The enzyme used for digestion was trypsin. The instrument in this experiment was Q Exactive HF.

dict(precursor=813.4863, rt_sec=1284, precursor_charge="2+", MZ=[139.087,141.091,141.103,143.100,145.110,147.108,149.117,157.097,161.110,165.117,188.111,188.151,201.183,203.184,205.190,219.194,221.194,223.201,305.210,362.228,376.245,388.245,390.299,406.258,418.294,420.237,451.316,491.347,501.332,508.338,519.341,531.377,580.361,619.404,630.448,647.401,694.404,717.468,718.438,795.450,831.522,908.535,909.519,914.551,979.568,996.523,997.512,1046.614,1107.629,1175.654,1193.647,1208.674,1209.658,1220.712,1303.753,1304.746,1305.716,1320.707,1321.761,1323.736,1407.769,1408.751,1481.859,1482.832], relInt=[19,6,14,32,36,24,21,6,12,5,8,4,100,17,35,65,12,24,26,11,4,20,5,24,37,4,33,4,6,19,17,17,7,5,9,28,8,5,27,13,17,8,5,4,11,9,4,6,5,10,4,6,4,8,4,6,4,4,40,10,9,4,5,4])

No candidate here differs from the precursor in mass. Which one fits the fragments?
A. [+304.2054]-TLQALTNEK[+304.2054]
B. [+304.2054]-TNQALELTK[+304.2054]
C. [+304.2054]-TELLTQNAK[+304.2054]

Answer: A

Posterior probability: 0.99
Ions assigned: 305.210 (tag ion) | 406.258 (b1+) | 451.316 (y1+) | 491.347 (a2+) | 501.332 (b2-H2O+) | 519.341 (b2+) | 580.361 (y2+) | 619.404 (a3+) | 647.401 (b3+) | 694.404 (y3+) | 718.438 (b4+) | 795.450 (y4+) | 831.522 (b5+) | 908.535 (y5+) | 914.551 (b6-H2O+) | 979.568 (y6+) | 1046.614 (b7+) | 1107.629 (y7+) | 1175.654 (b8+) | 1220.712 (y8+)